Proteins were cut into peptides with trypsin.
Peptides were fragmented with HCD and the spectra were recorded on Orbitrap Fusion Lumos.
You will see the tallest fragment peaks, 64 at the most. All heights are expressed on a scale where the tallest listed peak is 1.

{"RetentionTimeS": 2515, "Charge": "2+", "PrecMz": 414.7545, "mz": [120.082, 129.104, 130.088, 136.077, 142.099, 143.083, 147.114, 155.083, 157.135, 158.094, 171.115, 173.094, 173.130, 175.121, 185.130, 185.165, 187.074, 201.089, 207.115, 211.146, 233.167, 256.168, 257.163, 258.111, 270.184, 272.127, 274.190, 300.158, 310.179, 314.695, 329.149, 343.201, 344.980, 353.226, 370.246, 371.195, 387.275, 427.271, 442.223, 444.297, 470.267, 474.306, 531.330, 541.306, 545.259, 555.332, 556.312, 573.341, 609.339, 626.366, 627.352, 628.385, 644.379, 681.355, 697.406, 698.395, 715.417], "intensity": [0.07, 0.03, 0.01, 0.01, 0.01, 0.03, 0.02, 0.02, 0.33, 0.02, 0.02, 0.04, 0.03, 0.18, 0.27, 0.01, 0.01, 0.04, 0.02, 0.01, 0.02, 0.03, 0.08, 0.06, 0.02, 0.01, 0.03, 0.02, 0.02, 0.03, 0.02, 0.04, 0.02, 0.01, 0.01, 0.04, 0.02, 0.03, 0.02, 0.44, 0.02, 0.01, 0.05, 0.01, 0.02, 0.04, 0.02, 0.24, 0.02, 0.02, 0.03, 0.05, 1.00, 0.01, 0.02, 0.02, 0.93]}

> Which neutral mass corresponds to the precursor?
In daltons, 827.494, from (m/z − 1.00728) × 2.

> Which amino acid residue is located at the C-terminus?
That is arginine (R).

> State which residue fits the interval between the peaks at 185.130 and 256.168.
Gap of 71.038 observed, consistent with residue mass 71.037 for alanine (A).

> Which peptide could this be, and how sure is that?
IAAEGLVR
ID confidence: 0.99

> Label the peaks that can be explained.
644.38 (y6) | 715.42 (y7) | 444.30 (y4) | 157.14 (a2) | 185.13 (b2) | 573.34 (y5) | 175.12 (y1) | 257.16 (y2-17) | 258.11 (internal-AEG) | 371.20 (internal-AEGL) | 555.33 (y5-18) | 201.09 (internal-AE) | 173.09 (internal-AE-28) | 427.27 (y4-17) | 143.08 (internal-AA) | 256.17 (b3) | 274.19 (y2) | 627.35 (y6-17) | 158.09 (y1-17) | 300.16 (internal-EGL) | 697.41 (y7-18) | 387.28 (y3) | 329.15 (internal-AAEG) | 626.37 (y6-18) | 171.12 (internal-GL) | 698.40 (y7-17) | 556.31 (y5-17) | 270.18 (internal-GLV) | 370.25 (y3-17) | 187.07 (internal-EG) | 272.13 (internal-AAE)